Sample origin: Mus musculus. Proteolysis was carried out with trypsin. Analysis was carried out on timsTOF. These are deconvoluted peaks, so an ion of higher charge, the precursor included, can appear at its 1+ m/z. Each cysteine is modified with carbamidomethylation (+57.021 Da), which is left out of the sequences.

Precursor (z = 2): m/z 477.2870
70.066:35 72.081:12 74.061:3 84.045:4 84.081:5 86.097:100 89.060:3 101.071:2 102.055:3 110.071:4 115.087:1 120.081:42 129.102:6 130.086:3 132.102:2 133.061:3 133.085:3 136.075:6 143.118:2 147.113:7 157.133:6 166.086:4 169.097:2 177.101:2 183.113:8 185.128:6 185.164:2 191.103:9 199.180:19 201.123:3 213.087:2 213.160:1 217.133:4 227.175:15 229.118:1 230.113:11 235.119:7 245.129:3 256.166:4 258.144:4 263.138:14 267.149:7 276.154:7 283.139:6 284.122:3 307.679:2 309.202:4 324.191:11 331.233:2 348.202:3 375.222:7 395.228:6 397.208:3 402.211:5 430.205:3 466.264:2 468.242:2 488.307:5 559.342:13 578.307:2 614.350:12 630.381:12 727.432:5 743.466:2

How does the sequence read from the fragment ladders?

The precursor at m/z 477.2870 with charge 2+ has a neutral mass of 952.559 Da.

Take water plus a proton (19.018) as the start and read the y series from the C-terminus:
y1 147.113: +128.095 = K
y2 276.154: +129.041 = E
y3 375.222: +99.068 = V
y4 488.307: +113.085 = L/I
y5 559.342: +71.035 = A
y6 630.381: +71.039 = A
y7 743.466: +113.085 = L/I
The last y ion falls 210.10 short of MH+, which corresponds to a gap that this step does not resolve

b series from the N-terminal end, starting value H+ (1.007):
b(n) 324.191: +323.184 = a gap that this step does not resolve
b(n) 395.228: +71.037 = A
b(n) 466.264: +71.036 = A

So far the sequence reads <210.10>LAALVEK, with masses in place of the unread parts. Each L may be isoleucine.

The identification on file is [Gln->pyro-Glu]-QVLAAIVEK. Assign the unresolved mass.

210.10 = [Gln->pyro-Glu]-QV (calculated 210.100)
Total: 952.559 Da calculated, 952.559 Da from the precursor.

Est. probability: 0.99
Interpreted peaks: 72.081 [imm. V] | 84.045 [a1] | 84.081 [imm. K-NH3] | 86.097 [imm. L/I] | 101.071 [imm. Q] | 102.055 [imm. E] | 129.102 [y1-H2O] | 130.086 [y1-NH3] | 147.113 [y1] | 157.133 [int LA-CO] | 183.113 [a2] | 185.128 [int LA] | 185.164 [int VL-CO] | 201.123 [int VE-CO] | 213.160 [int VL] | 229.118 [int VE] | 256.166 [int LAA] | 258.144 [y2-H2O] | 276.154 [y2] | 324.191 [b3] | 375.222 [y3] | 395.228 [b4] | 466.264 [b5] | 488.307 [y4] | 559.342 [y5] | 630.381 [y6] | 743.466 [y7]